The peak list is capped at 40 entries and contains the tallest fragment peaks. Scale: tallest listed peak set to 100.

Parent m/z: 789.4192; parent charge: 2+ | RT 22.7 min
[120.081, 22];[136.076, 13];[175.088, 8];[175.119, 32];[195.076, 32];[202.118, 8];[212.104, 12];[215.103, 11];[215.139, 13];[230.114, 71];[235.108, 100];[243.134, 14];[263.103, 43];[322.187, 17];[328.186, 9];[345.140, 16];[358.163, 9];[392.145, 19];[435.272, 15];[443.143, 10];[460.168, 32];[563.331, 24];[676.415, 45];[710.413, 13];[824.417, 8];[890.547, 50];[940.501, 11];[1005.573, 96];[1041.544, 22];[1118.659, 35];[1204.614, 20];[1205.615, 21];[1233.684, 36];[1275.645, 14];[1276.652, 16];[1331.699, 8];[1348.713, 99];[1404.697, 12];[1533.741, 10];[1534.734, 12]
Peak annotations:
ion	m/z
y1	175.12
y2	322.19
y3	435.27
y4	563.33
y5	676.42
y7	890.55
y8	1005.57
y9	1118.66
y10	1233.68
y11	1348.71
b2	230.11
b3	345.14
b4	460.17
b2-H2O	212.10
b4-NH3	443.14
a2	202.12
int. TI	215.14
immonium F	120.08
Top candidate: TQDDIDTILQLFR, good; or TQDDIETVLQLFR, speculative
The evidence is split between these peptides.
Elemental formula: C69H112N18O24 | Theoretical neutral mass: 1576.8097 Da | Mass error: +9.0 ppm | Share of listed intensity explained: 60% | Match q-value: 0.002 | Stretches of unproven order: T1-Q2, T7-I8

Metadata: The sample: strain: H9c2. The peptides come from proteins digested with trypsin. Note that fragmentation was by HCD.